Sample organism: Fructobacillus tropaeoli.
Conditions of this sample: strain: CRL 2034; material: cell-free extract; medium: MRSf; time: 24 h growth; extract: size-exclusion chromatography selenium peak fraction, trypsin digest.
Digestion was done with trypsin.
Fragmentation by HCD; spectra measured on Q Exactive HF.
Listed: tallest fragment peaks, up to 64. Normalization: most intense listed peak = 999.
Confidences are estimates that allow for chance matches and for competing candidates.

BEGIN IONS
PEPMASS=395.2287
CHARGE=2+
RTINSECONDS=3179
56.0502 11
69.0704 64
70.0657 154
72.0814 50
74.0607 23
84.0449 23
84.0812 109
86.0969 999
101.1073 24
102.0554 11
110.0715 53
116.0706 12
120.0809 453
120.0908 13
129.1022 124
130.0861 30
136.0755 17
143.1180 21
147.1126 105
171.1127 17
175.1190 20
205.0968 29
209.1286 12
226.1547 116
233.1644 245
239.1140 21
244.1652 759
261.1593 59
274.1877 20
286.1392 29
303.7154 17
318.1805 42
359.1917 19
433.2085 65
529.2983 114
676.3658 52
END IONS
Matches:
* IFGIDPK [0.99]
Chemical formula: C38H60N8O10; Error: -0.5 ppm; Share of listed intensity explained: 91%; Cleavages seen: 6 of 6; Organism: Fructobacillus tropaeoli; Precursor neutral mass: 788.443 Da
Fragment matches:
147.11,y1
244.17,y2
359.19,y3
529.30,y5
676.37,y6
261.16,b2
318.18,b3
129.10,y1-H2O
130.09,y1-NH3
226.15,y2-H2O
233.16,a2
143.12,internal GI-CO
171.11,internal GI
205.10,internal FG
286.14,internal GID
433.21,internal FGID
70.07,immonium P
84.08,immonium K-NH3
86.10,immonium L/I
101.11,immonium K
120.08,immonium F